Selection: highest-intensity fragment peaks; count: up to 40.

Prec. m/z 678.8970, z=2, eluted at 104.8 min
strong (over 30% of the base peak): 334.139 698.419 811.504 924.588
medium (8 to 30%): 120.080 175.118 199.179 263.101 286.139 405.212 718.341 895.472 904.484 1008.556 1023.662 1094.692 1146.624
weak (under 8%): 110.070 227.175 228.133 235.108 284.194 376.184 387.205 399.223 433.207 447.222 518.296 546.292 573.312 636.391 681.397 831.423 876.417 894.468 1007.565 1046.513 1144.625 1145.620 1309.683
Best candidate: FDAVLLPALLER
Conf.: secure
Modifications: none
Mass error: -1.4 ppm
Matched intensity: 76%
Backbone bonds with an ion: 6 of 11
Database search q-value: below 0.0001
Protein match: Uncharacterized protein (TGME49_310300, S8G3J1)
Organism: Toxoplasma gondii
Order not fixed by the main ion series: F1-D2, P7-E11
Labelled peaks:
immonium F: 120.080
y1+: 175.118
internal LL-CO: 199.179
internal LL: 227.175
a2+: 235.108
b2+: 263.101
internal AVL: 284.194
internal DAV: 286.139
b3+: 334.139
internal DAVL: 399.223
a4+: 405.212
b4+: 433.207
a5+: 518.296
b5+: 546.292
y6-NH3+: 681.397
y6+: 698.419
y7+: 811.504
y8+: 924.588
y9+: 1023.662
y10+: 1094.692

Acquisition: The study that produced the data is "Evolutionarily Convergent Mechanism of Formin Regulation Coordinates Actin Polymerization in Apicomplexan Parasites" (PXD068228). The sample was taken from Toxoplasma gondii ME49. The study asks how formin 1 (FRM1) in Toxoplasma gondii is positioned at the parasite apex and regulated during the switch from intracellular replication to motility. Proteins bound to beads, likely co-purifying with FRM1, were identified by mass spectrometry; this revealed a complex with a protein methyltransferase. Sample conditions: strain: ME49; extract: in-gel tryptic digest. The proteins underwent trypsin digestion. The mass spectrometer used for acquisition was Orbitrap Eclipse.